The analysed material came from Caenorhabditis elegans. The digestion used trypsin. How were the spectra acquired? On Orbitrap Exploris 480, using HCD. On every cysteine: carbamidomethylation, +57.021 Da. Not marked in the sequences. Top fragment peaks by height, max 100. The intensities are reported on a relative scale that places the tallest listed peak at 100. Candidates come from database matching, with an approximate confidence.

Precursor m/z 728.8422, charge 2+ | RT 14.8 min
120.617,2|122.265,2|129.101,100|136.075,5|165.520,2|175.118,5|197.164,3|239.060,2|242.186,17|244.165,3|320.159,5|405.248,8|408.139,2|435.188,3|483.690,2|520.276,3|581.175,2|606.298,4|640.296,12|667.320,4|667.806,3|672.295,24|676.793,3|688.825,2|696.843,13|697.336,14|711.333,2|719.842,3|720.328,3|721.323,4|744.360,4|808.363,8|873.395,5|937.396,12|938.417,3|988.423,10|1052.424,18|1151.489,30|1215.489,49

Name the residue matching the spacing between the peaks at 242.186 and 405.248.
The interval measures 163.062 and matches tyrosine (Y), residue mass 163.063.

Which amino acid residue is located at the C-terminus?
R = arginine.

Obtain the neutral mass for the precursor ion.
Neutral mass = 2 × (m/z − 1.00728) = 1455.670 Da.

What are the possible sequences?
IKYDESDNM(ox)AVR
Reliability: near certain, 99%

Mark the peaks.
ion	m/z
immonium Y	136.075
y1	175.118
b2	242.186
b3	405.248
internal-YDE	408.139
b4	520.276
y5	606.298
y11-CH4SO 2+	640.296
y11 2+	672.295
prec-CH4SO 2+	696.843
prec-H2O 2+	719.842
prec-NH3 2+	720.328
y6	721.323
y7-CH4SO	744.360
y7	808.363
y8	937.396
y9-CH4SO	988.423
y9	1052.424
y10-CH4SO	1151.489
y10	1215.489

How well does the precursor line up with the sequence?
m/z (calc) = 728.8405; error = +2.4 ppm.

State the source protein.
Probable mitochondrial import inner membrane translocase subunit tin-44 (tin-44, O02161), residues 238 to 249.